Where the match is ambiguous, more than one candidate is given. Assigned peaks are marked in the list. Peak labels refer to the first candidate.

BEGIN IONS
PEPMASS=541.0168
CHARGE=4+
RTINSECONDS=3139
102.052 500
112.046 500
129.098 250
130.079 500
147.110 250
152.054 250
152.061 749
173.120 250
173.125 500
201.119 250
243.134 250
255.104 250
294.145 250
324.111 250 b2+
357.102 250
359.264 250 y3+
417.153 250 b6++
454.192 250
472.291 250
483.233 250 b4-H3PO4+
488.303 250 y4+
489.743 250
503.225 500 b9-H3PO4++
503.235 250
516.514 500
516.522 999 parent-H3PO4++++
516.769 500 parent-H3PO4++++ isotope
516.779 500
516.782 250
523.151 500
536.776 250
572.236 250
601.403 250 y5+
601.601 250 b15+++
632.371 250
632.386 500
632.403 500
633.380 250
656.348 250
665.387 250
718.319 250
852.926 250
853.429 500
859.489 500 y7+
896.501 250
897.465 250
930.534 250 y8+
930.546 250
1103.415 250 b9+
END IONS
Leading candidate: RS(ph)QEHDNGVKAEEIELVK
Est. probability: 90%
Not ruled out: none close
Modifications: phosphorylation on S2
Precursor error: +7.8 ppm
Share of listed intensity explained: 28%
Cleavages seen: 8 of 17
Protein's organism: Chlamydomonas reinhardtii

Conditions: Biological source: Chlamydomonas reinhardtii. The peptides result from digestion with trypsin. The peptides were measured on TripleTOF 5600.